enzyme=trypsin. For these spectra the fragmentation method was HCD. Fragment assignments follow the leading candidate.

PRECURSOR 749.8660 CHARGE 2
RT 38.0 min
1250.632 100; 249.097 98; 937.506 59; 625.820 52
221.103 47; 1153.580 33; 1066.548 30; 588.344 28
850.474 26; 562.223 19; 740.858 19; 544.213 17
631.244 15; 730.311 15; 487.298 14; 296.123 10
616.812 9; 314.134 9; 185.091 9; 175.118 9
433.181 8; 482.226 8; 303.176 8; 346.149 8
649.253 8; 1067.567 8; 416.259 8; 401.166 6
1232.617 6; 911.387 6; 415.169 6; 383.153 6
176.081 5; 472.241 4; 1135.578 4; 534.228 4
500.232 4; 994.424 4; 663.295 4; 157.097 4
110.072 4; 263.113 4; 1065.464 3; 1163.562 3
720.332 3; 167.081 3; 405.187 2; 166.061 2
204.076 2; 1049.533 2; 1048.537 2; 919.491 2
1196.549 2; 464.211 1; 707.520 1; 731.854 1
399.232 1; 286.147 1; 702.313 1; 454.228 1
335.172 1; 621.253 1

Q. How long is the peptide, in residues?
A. The peptide has 13 residues.

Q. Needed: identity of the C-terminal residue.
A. Arginine [R].

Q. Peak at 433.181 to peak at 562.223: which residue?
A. A residue mass of 129.043, that of glutamate (E), matches the observed gap of 129.042.

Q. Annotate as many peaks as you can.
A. 175.118 is y1 +R; 303.176 is y2 +Q; 416.259 is y3 +L; 487.298 is y4 +A; 588.344 is y5 +T; 850.474 is y7 +VY; 937.506 is y8 +S; 1066.548 is y9 +E; 1153.580 is y10 +S; 1250.632 is y11 +P; 625.820 is y11^2+; 249.097 is b2 +[Gln->pyro-Glu]-QH; 346.149 is b3 +P; 433.181 is b4 +S; 562.223 is b5 +E; 649.253 is b6 +S; 911.387 is b8 +VY; 1196.549 is b11 +TAL; 286.147 is y2-17; 399.232 is y3-17; 919.491 is y8-18; 1048.537 is y9-18; 1135.578 is y10-18; 1232.617 is y11-18; 616.812 is y11-18^2+; 415.169 is b4-18; 544.213 is b5-18; 631.244 is b6-18; 730.311 is b7-18; 994.424 is b9-18; 1065.464 is b10-18; 221.103 is a2; 405.187 is a4; 534.228 is a5; 740.858 is precursor-18^2+; 157.097 is PS-28 internal; 167.081 is PS-18 internal; 185.091 is PS internal; 296.123 is PSE-18 internal; 314.134 is PSE internal; 401.166 is PSES internal; 500.232 is PSESV internal; 663.295 is PSESVY internal; 110.072 is imm. H; 1049.533 is y9-18 isotope

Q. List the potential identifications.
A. [Gln->pyro-Glu]-QHPSESVYTALQR
Certainty: 0.99

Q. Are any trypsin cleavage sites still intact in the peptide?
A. Zero missed sites.

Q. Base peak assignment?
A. m/z 1250.632 is assigned as y11, that is, the last 11 residues (PSESVYTALQR), charge 1+.

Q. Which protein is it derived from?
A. NFAT activation molecule 1 (NFAM1, Q8NET5), residues 213 to 225.